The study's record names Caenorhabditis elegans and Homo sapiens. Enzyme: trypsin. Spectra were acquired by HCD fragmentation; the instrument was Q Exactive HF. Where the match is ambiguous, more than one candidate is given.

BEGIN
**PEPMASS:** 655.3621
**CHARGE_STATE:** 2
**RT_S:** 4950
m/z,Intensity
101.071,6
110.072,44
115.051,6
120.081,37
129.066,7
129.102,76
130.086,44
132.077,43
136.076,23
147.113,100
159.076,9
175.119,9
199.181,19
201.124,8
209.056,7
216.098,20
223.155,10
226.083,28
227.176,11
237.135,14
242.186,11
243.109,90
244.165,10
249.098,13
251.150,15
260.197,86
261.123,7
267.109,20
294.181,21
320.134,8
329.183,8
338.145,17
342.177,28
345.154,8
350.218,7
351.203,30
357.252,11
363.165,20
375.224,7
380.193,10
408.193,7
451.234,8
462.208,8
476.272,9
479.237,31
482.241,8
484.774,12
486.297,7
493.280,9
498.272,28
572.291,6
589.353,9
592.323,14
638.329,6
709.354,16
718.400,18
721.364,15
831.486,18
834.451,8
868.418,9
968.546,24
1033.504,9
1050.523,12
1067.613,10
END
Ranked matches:
- NQVHIEITDLK 99%
Bond coverage: 9 of 10 | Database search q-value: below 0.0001 | Source protein: MARVEL domain-containing protein (CELE_F17H10.2, Q19531) | Residues: 236-246 | Species: Caenorhabditis elegans | Neutral mass: 1308.710 Da | Order taken from the database: N1-Q2
What each peak is:
147.113: y1
260.197: y2
375.224: y3
476.272: y4
589.353: y5
718.400: y6
831.486: y7
968.546: y8
484.774: y8++
1067.613: y9
243.109: b2
342.177: b3
479.237: b4
592.323: b5
721.364: b6
834.451: b7
1050.523: b9
129.102: y1-H2O
130.086: y1-NH3
242.186: y2-H2O
226.083: b2-NH3
462.208: b4-NH3
1033.504: b9-NH3
223.155: int(HI-CO)
237.135: int(VH)
251.150: int(HI)
350.218: int(VHI)
380.193: int(HIE)
493.280: int(HIEI)
101.071: Q immonium
110.072: H immonium